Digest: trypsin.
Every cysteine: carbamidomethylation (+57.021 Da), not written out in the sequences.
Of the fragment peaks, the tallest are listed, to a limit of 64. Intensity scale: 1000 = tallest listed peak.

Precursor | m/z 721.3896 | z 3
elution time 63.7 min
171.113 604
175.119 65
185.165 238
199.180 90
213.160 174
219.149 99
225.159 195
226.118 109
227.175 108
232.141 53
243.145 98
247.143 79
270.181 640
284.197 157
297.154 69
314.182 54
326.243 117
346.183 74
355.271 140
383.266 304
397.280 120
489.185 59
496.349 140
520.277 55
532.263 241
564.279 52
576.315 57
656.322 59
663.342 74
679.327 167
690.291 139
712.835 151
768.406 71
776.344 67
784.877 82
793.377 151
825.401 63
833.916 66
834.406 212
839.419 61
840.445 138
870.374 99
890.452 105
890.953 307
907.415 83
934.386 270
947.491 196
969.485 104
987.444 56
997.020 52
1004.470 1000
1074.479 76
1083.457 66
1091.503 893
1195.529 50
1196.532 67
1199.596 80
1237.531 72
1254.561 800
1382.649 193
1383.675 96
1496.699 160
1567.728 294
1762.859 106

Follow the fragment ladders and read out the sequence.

Neutral precursor mass: 2161.147 Da, from m/z 721.3896 at charge 3+.

From a start of water plus a proton (19.018), the y ions read from the C-terminal end:
y1 175.119: +156.101 = R
y2 232.141: +57.022 = G
y3 346.183: +114.042 = N
y4 532.263: +186.080 = W
y5 679.327: +147.064 = F
y6 793.377: +114.050 = N
y7 907.415: +114.038 = N
y8 1004.470: +97.055 = P
y9 1091.503: +87.033 = S
y10 1254.561: +163.058 = Y
y11 1382.649: +128.088 = K
y12 1496.699: +114.050 = N
y13 1567.728: +71.029 = A
Last y ion to whole peptide (MH+): 594.43 = an unread stretch

The b series goes from the N-terminus, and its starting value is a proton (1.007):
b2 171.113: +170.106 = a gap that may be A + V, or G + L/I (this step gives no order)
b3 270.181: +99.068 = V
b4 383.266: +113.085 = L/I
b5 496.349: +113.083 = L/I

The complement of y 1567.728 lies 99.08 from b 496.349: V

From these steps alone: <gap 170.106>VLLVANKYSPNNFWNGR. L is written for L/I.

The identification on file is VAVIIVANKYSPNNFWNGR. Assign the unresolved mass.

VA weighs 170.106, for the gap of 170.106.
The peptide's calculated mass is 2161.143 Da.

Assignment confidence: 0.99
Ion assignments: 171.113 [b(2)], 175.119 [y(1)], 185.165 [VI-28 internal], 199.180 [II-28 internal], 213.160 [VI internal], 227.175 [II internal], 232.141 [y(2)], 243.145 [NK internal], 270.181 [b(3)], 284.197 [AVI internal], 314.182 [ANK internal], 326.243 [VII internal], 346.183 [y(3)], 355.271 [a(4)], 383.266 [b(4)], 397.280 [AVII internal], 496.349 [b(5)], 532.263 [y(4)], 679.327 [y(5)], 776.344 [y(6)-17], 793.377 [y(6)], 825.401 [y(14)-17^2], 833.916 [y(14)^2], 890.452 [y(15)^2], 907.415 [y(7)], 987.444 [y(8)-17], 1004.470 [y(8)], 1074.479 [y(9)-17], 1091.503 [y(9)], 1237.531 [y(10)-17], 1254.561 [y(10)], 1382.649 [y(11)], 1496.699 [y(12)], 1567.728 [y(13)], 1762.859 [y(15)-17]